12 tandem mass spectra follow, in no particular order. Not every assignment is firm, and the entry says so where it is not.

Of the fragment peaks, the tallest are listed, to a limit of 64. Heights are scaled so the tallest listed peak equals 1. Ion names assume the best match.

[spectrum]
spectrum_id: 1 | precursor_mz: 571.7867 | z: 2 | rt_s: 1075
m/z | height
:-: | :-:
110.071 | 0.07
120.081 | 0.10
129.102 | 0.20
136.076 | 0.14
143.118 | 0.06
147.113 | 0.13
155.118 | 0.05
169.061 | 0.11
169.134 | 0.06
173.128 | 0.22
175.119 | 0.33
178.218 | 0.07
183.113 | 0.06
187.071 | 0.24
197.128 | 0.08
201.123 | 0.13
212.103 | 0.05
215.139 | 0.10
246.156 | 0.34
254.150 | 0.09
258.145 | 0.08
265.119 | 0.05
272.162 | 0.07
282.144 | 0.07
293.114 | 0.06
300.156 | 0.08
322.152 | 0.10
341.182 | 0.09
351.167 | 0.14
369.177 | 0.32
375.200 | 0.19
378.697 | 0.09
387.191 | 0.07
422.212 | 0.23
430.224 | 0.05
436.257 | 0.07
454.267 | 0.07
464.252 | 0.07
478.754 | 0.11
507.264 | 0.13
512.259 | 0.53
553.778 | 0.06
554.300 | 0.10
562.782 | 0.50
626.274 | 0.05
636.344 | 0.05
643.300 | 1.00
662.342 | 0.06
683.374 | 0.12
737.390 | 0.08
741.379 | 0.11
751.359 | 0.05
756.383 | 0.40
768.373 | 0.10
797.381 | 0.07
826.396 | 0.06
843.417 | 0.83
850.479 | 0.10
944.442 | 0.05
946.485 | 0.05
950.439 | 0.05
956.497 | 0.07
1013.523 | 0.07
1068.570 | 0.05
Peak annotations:
y1: 175.119
y2: 246.156
y3: 375.200
y4: 512.259
y5: 643.300
y5(2+): 322.152
y6: 756.383
y6(2+): 378.697
y7: 843.417
y7(2+): 422.212
y8: 956.497
y8(2+): 478.754
y9: 1013.523
y9(2+): 507.264
b2: 187.071
b3: 300.156
b4: 387.191
b7: 768.373
y5-17: 626.274
y7-17: 826.396
b2-18: 169.061
b3-18: 282.144
b4-18: 369.177
b9-18: 950.439
a3: 272.162
precursor-18(2+): 562.782
LS-28 internal: 173.128
LS-18 internal: 183.113
LS internal: 201.123
GLS internal: 258.145
imm H: 110.071
Proposed peptide: EGLSIMHEAR, probability 99%
Modifications: none; Precursor error: +3.4 ppm; Share of listed intensity explained: 71%; Protein: Uncharacterized protein KIAA1671 (KIAA1671, Q9BY89); Position in protein: 1420-1429; Order not shown by the fragments: none

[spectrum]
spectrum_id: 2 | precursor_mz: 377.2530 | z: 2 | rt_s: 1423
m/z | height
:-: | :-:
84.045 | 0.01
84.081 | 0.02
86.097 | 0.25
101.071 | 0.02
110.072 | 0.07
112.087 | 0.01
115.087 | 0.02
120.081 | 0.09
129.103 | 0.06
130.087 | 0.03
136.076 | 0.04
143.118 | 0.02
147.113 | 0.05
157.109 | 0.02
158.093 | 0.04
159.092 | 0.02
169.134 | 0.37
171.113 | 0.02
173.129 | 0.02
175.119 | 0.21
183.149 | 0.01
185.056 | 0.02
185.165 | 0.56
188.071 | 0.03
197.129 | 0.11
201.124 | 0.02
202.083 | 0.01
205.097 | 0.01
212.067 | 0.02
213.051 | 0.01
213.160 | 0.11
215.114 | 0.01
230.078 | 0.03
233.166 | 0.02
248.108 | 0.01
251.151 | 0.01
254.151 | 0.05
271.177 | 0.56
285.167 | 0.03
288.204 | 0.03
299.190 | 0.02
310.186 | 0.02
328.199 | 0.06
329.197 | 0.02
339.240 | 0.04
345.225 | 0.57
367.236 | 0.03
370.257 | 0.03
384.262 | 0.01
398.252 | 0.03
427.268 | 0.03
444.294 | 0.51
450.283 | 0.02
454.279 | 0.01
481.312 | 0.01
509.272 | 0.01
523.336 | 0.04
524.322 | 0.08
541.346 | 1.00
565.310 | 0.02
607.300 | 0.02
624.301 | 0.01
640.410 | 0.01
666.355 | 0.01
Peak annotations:
y1: 175.119
y2: 288.204
y3: 345.225
y4: 444.294
y5: 541.346
y5(2+): 271.177
y6: 640.410
b2: 213.160
y1-18: 157.109
y1-17: 158.093
y3-17: 328.199
y4-17: 427.268
y5-17: 524.322
a2: 185.165
GL-28 internal: 143.118
VP-28 internal: 169.134
GL internal: 171.113
VP internal: 197.129
PVG internal: 254.151
PVGL internal: 367.236
imm L/I: 86.097
imm R-17: 112.087
Proposed peptide: LVPVGLR, probability 99%
Modifications: none; Precursor error: +0.8 ppm; Share of listed intensity explained: 82%; Protein: Sodium/myo-inositol cotransporter (SLC5A3, P53794); Position in protein: 358-364; Order not shown by the fragments: none

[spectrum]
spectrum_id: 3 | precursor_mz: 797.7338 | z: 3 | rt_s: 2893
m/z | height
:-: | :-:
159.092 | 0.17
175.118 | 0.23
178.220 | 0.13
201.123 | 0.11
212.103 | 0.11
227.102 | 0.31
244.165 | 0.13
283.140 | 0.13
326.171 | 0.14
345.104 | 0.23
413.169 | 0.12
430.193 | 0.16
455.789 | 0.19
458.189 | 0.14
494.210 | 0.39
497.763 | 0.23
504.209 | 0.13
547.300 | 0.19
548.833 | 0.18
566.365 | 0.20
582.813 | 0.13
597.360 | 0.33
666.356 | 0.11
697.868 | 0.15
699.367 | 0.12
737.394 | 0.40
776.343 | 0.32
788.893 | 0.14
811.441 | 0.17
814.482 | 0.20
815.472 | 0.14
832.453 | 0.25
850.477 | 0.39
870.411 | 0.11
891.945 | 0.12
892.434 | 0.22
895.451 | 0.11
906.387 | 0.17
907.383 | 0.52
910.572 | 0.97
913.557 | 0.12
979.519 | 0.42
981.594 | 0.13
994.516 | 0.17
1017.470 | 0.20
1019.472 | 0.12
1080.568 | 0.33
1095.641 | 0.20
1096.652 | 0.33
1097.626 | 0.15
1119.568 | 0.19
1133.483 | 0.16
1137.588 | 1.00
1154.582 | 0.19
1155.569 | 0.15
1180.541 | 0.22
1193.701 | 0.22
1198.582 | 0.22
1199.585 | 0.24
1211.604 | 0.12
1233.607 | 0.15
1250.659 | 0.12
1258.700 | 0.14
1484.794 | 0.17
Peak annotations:
y1: 175.118
y8: 910.572
y8(2+): 455.789
y9: 981.594
y10: 1095.641
y11: 1258.700
y13: 1484.794
b5: 494.210
b8: 776.343
b9: 907.383
b11: 1133.483
GQP internal: 283.140
PEYN internal: 504.209
Proposed peptide: HGNGQPANMPEYNAPALLELVR, probability 90%
Modifications: none; Precursor error: -0.2 ppm; Share of listed intensity explained: 26%; Protein: Angiomotin-like protein 1 (AMOTL1, Q8IY63); Position in protein: 650-671; Order not shown by the fragments: H1-Q5, P6-N8, P10-E11, P15-V21

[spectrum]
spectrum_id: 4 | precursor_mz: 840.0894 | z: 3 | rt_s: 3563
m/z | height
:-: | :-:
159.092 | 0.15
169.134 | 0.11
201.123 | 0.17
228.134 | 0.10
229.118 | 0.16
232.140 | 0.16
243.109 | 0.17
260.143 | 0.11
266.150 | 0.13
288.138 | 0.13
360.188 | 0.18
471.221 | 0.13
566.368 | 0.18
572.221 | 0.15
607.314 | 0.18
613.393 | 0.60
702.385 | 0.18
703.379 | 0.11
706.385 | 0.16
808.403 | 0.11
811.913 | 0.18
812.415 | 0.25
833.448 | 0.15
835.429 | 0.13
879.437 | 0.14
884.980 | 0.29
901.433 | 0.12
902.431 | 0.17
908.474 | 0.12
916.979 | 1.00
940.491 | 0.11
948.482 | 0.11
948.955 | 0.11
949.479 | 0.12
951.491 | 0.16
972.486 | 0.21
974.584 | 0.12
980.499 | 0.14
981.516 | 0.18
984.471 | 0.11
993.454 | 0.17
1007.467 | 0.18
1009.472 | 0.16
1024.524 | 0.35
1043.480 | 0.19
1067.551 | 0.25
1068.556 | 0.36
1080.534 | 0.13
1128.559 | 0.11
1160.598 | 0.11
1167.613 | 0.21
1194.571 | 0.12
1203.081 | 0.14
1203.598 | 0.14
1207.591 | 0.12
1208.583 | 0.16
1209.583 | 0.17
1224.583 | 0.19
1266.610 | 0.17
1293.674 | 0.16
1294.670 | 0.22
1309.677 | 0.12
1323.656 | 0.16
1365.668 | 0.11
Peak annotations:
y5: 607.314
y6: 706.385
y10: 1224.583
y11: 1323.656
y14(2+): 811.913
y16(2+): 916.979
y18(2+): 1024.524
y21(2+): 1203.081
b2: 229.118
b4: 471.221
b12: 1294.670
y16-64(2+): 884.980
y16-17(2+): 908.474
y17-17(2+): 972.486
y21-17(2+): 1194.571
a2: 201.123
y14(2+) M+1: 812.415
Proposed peptide: IDNQSQPLGNKVEM(+15.99)EIVSMLEK, probability 90%
Modifications: oxidation on M14; Precursor error: +0.4 ppm; Share of listed intensity explained: 35%; Protein: Tropomodulin-1 (TMOD1, P28289); Position in protein: 287-308; Order not shown by the fragments: N3-Q4, S5-Q6, P7-L8, G9-K11, E13-I16, S18-K22

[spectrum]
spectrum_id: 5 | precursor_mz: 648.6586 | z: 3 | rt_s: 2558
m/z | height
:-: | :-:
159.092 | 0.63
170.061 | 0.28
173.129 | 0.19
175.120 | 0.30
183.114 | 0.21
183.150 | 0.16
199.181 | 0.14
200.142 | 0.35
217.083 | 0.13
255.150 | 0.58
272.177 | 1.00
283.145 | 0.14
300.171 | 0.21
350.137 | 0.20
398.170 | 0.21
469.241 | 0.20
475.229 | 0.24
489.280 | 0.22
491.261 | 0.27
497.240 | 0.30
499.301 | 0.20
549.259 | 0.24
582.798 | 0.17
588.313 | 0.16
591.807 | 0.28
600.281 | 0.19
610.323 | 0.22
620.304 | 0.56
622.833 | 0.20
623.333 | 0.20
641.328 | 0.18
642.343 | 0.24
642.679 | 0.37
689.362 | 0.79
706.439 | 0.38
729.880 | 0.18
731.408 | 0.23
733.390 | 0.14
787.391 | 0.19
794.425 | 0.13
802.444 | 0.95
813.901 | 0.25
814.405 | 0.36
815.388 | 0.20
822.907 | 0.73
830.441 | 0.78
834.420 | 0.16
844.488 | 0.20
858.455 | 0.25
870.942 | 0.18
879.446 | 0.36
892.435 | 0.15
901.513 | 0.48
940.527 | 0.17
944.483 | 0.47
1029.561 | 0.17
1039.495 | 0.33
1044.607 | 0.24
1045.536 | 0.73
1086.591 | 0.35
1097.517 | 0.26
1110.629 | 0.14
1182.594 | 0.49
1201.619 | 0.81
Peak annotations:
y1: 175.120
y5: 491.261
y6: 620.304
y7: 733.390
y8: 830.441
y9: 944.483
y10: 1045.536
y11: 1182.594
y11(2+): 591.807
y13(2+): 729.880
y14(2+): 787.391
y15(2+): 822.907
y16(2+): 879.446
b2: 300.171
y11-18(2+): 582.798
y15-18(2+): 813.901
y15-17(2+): 814.405
y16-17(2+): 870.942
b9-17: 1097.517
b9-17(2+): 549.259
a2: 272.177
ADY internal: 350.137
imm W: 159.092
Proposed peptide: WLADYLHTNPIETSGAR, probability 99%
Modifications: none; Precursor error: +0.1 ppm; Share of listed intensity explained: 44%; Protein: Slit homolog 2 protein (SLIT2, O94813); Position in protein: 440-456; Order not shown by the fragments: Y5-L6, T13-A16

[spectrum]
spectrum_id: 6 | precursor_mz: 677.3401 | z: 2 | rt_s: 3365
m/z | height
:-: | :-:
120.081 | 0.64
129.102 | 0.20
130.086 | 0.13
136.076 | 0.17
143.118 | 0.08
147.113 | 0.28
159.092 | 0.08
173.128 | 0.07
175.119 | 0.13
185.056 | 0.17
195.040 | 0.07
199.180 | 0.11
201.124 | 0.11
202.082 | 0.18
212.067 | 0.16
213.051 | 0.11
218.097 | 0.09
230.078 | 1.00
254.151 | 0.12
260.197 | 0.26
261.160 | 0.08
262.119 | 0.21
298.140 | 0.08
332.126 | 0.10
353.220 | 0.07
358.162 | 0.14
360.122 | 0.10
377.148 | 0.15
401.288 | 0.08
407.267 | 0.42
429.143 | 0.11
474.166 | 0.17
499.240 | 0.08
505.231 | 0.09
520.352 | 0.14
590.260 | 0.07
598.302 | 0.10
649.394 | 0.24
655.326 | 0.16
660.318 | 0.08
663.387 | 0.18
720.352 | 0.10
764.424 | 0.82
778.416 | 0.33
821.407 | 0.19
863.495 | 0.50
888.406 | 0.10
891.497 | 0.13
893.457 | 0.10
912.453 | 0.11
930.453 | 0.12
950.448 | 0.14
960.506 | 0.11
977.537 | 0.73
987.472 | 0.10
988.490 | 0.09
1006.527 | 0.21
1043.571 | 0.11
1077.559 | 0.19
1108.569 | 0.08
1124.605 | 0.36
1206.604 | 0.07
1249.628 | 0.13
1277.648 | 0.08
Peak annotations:
y1: 147.113
y2: 260.197
y3: 407.267
y4: 520.352
y5: 649.394
y6: 764.424
y7: 863.495
y8: 977.537
y9: 1124.605
b2: 230.078
b3: 377.148
b5: 590.260
y1-18: 129.102
y1-17: 130.086
y8-17: 960.506
b2-18: 212.067
b2-17: 213.051
b3-17: 360.122
b4-17: 474.166
a2: 202.082
IF internal: 261.160
NF internal: 262.119
DEI internal: 358.162
DEIF internal: 505.231
imm F: 120.081
Proposed peptide: DNFNVDEIFLK, probability 99%
Modifications: none; Precursor error: +3.3 ppm; Share of listed intensity explained: 61%; Protein: Ras-related protein Rab-12 (RAB12, Q6IQ22); Position in protein: 189-199; Order not shown by the fragments: D1-N2

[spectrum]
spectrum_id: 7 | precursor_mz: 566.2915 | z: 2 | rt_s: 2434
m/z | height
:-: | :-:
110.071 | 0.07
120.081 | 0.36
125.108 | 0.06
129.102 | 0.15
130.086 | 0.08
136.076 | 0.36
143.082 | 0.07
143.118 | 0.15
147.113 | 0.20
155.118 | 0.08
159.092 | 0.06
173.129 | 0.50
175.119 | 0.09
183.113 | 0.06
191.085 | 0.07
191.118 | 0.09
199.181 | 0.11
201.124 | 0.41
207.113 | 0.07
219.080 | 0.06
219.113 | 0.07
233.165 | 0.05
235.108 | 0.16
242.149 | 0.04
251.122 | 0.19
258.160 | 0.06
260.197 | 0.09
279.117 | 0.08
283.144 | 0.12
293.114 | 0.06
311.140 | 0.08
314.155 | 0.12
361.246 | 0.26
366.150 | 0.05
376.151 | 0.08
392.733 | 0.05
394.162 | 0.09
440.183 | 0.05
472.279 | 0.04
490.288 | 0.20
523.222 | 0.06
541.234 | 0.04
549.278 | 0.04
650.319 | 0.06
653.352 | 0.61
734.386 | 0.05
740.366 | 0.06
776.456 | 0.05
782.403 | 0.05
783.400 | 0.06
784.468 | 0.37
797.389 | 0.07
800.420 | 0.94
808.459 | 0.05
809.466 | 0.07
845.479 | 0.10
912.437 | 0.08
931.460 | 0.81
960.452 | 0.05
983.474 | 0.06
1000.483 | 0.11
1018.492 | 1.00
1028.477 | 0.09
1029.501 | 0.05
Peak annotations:
y1: 147.113
y2: 260.197
y3: 361.246
y4: 490.288
y5: 653.352
y6: 800.420
y7: 931.460
y8: 1018.492
b2: 201.124
y1-18: 129.102
y1-17: 130.086
y4-18: 472.279
y6-18: 782.403
y6-17: 783.400
y8-18: 1000.483
b2-18: 183.113
b3-18: 314.155
a2: 173.129
SM-28 internal: 191.085
SM internal: 219.080
MF-28 internal: 251.122
MF internal: 279.117
FY-28 internal: 283.144
YE internal: 293.114
FY internal: 311.140
SMF internal: 366.150
YET-18 internal: 376.151
YET internal: 394.162
FYE internal: 440.183
FYET internal: 541.234
imm F: 120.081
imm Y: 136.076
Proposed peptide: LSMFYETLK, probability 99%
Modifications: none; Precursor error: +0.2 ppm; Share of listed intensity explained: 74%; Protein: InaD-like protein (PATJ, Q8NI35); Position in protein: 35-43; Order not shown by the fragments: none

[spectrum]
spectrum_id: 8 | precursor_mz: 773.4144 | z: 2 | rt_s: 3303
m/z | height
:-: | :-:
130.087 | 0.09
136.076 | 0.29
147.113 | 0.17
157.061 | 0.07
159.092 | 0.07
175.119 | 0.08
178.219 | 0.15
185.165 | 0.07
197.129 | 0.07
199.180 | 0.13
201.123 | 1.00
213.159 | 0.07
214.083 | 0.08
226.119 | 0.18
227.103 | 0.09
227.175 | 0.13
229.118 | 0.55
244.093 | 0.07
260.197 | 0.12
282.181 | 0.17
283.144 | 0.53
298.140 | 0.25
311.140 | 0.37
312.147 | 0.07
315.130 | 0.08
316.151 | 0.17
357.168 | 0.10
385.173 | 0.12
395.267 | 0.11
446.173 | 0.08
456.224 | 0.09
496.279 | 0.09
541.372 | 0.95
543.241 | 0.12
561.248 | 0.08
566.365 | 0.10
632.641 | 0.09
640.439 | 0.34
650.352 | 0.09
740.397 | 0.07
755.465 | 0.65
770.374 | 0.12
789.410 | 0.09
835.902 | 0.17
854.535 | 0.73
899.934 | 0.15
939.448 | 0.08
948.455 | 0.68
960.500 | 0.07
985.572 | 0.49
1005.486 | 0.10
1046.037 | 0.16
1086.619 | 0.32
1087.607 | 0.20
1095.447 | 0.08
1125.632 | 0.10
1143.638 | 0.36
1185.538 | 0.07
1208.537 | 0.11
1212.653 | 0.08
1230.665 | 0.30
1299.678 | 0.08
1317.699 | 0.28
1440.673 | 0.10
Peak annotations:
y1: 147.113
y2: 260.197
y5: 541.372
y6: 640.439
y7: 755.465
y8: 854.535
y9: 985.572
y10: 1086.619
y11: 1143.638
y12: 1230.665
y13: 1317.699
b2: 229.118
b3: 316.151
b6: 561.248
y1-17: 130.087
y11-18: 1125.632
y12-18: 1212.653
y13-18(2+): 650.352
b3-18: 298.140
b4-18: 385.173
b6-18: 543.241
a2: 201.123
VP internal: 197.129
LI-28 internal: 199.180
LI internal: 227.175
PAL internal: 282.181
PALI internal: 395.267
Proposed peptide: DLSSGTMVDVPALIK, probability 99%
Modifications: none; Precursor error: +1.5 ppm; Share of listed intensity explained: 61%; Protein: Death-associated protein kinase 1 (DAPK1, P53355); Position in protein: 1094-1108; Order not shown by the fragments: D1-L2, P11-L13

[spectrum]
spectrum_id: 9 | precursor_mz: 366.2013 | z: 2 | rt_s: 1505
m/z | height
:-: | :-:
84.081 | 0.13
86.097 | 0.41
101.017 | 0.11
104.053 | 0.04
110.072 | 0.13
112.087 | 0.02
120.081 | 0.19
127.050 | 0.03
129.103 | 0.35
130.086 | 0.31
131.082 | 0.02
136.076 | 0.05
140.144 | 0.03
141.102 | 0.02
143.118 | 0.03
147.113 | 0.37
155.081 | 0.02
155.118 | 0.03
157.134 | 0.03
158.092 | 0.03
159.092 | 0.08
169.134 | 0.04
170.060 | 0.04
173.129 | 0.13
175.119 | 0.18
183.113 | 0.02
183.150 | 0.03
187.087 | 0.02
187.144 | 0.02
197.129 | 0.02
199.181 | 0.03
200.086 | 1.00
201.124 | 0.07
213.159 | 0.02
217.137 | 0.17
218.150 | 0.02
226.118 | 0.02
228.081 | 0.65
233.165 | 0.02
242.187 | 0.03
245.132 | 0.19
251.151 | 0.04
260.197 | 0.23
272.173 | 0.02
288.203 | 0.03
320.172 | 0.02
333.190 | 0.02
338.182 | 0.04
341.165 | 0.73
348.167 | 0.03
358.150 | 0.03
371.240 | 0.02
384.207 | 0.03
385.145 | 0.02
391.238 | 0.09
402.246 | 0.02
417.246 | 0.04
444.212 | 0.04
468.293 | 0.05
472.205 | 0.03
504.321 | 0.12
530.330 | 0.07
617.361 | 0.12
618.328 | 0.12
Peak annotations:
y1: 147.113
y2: 260.197
b5: 472.205
y1-18: 129.103
y1-17: 130.086
y2-18: 242.187
a2: 131.082
a5: 444.212
imm K-17: 84.081
imm L/I: 86.097
Proposed peptide: TGSPEIK, probability 70%; something unlisted, probability 30%

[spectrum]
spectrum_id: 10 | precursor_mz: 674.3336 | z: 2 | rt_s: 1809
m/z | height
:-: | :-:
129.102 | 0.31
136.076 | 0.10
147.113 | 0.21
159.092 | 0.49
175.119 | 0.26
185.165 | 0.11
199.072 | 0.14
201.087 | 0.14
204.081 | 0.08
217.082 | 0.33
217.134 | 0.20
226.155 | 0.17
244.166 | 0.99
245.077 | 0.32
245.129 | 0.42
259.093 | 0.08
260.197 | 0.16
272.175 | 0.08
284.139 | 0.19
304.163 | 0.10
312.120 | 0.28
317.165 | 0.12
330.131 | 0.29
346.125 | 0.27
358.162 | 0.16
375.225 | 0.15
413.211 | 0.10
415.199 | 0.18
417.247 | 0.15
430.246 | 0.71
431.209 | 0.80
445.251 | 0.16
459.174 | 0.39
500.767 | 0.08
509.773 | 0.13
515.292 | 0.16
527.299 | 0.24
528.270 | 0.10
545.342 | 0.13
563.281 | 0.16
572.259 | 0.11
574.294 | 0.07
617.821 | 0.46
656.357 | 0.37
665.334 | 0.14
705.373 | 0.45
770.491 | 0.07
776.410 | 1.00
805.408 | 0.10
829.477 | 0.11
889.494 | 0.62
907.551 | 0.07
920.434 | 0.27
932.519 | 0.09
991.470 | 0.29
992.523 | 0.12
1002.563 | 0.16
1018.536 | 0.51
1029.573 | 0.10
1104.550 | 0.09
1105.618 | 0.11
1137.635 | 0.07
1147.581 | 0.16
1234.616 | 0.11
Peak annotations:
y1: 175.119
y2: 304.163
y3: 417.247
y4: 545.342
y5: 705.373
y6: 776.410
y7: 889.494
y7(2+): 445.251
y8: 1018.536
y8(2+): 509.773
y9: 1147.581
y9(2+): 574.294
y10: 1234.616
b2: 201.087
b3: 330.131
b4: 459.174
b5: 572.259
y8-18(2+): 500.767
b3-18: 312.120
precursor-18(2+): 665.334
SEE internal: 346.125
Proposed peptide: (+42.01)-ASEELAC(+57.02)KLER, probability 99%
Modifications: acetylation on the N-terminus and carbamidomethylation on C7; Precursor error: +2.0 ppm; Share of listed intensity explained: 36%; Protein: EF-hand domain-containing protein D1 (EFHD1, Q9BUP0); Position in protein: 2-12; Order not shown by the fragments: none

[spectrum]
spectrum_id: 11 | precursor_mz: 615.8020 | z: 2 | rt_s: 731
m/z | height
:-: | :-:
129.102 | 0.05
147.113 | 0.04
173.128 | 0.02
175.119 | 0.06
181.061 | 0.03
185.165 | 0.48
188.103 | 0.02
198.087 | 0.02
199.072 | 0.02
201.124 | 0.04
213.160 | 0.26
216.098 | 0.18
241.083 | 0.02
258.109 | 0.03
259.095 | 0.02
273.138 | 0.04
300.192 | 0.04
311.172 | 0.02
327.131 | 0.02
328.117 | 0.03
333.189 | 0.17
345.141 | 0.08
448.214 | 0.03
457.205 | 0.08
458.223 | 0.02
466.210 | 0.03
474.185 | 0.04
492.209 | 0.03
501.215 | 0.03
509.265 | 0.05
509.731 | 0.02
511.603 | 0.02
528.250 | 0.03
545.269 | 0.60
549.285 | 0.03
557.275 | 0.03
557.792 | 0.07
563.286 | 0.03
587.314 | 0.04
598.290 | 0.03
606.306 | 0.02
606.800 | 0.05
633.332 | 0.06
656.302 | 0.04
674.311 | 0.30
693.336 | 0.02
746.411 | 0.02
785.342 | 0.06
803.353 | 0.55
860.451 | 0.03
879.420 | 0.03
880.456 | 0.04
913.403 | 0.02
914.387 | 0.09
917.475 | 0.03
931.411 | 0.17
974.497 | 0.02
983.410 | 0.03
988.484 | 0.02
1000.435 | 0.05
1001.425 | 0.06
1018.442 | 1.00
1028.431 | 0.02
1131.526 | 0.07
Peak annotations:
y1: 175.119
y3: 333.189
y4: 448.214
y5: 545.269
y5(2+): 273.138
y6: 674.311
y7: 803.353
y8: 931.411
y8(2+): 466.210
y9: 1018.442
y9(2+): 509.731
y10: 1131.526
b2: 213.160
b3: 300.192
y6-18: 656.302
y7-18: 785.342
y8-18: 913.403
y8-17: 914.387
y8-18(2+): 457.205
y9-18: 1000.435
y9-17: 1001.425
y9-17(2+): 501.215
a2: 185.165
precursor-18(2+): 606.800
LS-28 internal: 173.128
SQ-28 internal: 188.103
SQ-18 internal: 198.087
LS internal: 201.124
SQ internal: 216.098
EE-18 internal: 241.083
QE internal: 258.109
EE internal: 259.095
SQE-18 internal: 327.131
SQE internal: 345.141
LSQE internal: 458.223
SQEE internal: 474.185
Proposed peptide: VLSQEEPDSAR, probability 99%
Modifications: none; Precursor error: +0.5 ppm; Share of listed intensity explained: 84%; Protein: Monocarboxylate transporter 10 (SLC16A10, Q8TF71); Position in protein: 2-12; Order not shown by the fragments: S9-A10

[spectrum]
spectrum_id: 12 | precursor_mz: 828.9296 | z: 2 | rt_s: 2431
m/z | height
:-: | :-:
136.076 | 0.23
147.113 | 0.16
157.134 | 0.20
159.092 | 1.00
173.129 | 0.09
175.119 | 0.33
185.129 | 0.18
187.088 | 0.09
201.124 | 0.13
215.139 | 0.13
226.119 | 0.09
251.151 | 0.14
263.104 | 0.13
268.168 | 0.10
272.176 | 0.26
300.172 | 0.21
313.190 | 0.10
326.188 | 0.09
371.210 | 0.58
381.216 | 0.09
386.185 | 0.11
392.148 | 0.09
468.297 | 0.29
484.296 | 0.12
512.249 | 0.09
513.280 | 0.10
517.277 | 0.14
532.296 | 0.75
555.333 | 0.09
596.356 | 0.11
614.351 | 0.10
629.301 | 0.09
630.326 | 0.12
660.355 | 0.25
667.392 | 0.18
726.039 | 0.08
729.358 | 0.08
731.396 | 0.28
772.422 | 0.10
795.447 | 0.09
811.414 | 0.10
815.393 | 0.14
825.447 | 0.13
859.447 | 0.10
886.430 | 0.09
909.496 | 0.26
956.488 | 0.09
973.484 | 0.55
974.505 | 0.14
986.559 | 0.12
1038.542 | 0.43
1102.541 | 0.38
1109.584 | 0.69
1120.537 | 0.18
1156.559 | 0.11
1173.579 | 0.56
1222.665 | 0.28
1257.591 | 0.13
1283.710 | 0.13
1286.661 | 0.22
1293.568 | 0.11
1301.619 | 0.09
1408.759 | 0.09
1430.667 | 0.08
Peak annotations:
y1: 175.119
y4: 532.296
y5: 660.355
y6: 731.396
y7: 859.447
y9: 1102.541
y10: 1173.579
y11: 1286.661
b2: 185.129
b3: 371.210
b4: 484.296
b5: 555.333
y4-64: 468.297
y5-64: 596.356
y6-64: 667.392
y8-64: 909.496
y9-64: 1038.542
y10-64: 1109.584
y10-17: 1156.559
y11-64: 1222.665
a2: 157.134
QP internal: 226.119
LW-28 internal: 272.176
LW internal: 300.172
imm W: 159.092
Proposed peptide: ALWLAENQAQPM(+15.99)LR, probability 99%
Modifications: oxidation on M12; Precursor error: -0.4 ppm; Share of listed intensity explained: 62%; Protein: Protein scribble homolog (SCRIB, Q14160); Position in protein: 384-397; Order not shown by the fragments: A1-L2, E6-N7, P11-L13

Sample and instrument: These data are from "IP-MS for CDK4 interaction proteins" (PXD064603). Origin (species): Homo sapiens. Flag immunoprecipitation-mass spectrometry was used to find proteins that interact with CDK4, seeking deubiquitinases that control CDK4 stability. HEK-293T cells were transfected with Flag-tagged CDK4 or an empty Flag vector and the anti-Flag pull-downs were compared. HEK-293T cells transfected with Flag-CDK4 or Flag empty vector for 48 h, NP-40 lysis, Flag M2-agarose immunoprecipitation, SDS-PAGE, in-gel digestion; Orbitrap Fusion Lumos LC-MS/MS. The protease used was trypsin. Spectra from Orbitrap Fusion Lumos, fragmentation method HCD.